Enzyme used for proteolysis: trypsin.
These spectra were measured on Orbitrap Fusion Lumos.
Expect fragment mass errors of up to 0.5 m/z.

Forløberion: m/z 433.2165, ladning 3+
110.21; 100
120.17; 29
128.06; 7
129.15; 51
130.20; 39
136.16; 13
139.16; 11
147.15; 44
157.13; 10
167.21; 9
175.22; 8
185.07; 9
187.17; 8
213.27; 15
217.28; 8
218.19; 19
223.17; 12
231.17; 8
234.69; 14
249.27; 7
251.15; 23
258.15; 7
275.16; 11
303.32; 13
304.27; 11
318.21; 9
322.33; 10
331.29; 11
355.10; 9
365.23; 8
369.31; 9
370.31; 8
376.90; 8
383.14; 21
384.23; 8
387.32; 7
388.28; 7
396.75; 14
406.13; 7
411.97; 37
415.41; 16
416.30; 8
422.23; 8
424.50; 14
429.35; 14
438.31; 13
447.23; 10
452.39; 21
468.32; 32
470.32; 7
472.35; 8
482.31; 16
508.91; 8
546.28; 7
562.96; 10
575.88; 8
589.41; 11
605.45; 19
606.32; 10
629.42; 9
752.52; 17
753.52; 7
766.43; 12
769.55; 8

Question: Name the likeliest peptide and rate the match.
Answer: [Acetyl]-MGSEVFHHLAK
Confidence in the match: 0.85

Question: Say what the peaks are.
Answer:
mz,ion
110.21,Imm-H
120.17,Imm-F
129.15,y1-H2O
147.15,y1
218.19,y2
231.17,b2
234.69,y4^2
303.32,y5^2
318.21,b3
331.29,y3
376.90,y6^2
447.23,b4
468.32,y4
546.28,b5
562.96,y10^2
605.45,y5
606.32,y5 isotope
752.52,y6
753.52,y6 isotope

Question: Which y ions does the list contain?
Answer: y1, y2, y3, y4, y5, y6 and y10.

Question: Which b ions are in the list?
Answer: b2, b3, b4 and b5.

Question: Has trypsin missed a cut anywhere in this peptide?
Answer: Missed sites: 0.

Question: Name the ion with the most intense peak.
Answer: The ion observed at m/z 110.21 is Imm-H. It represents the immonium ion of histidine.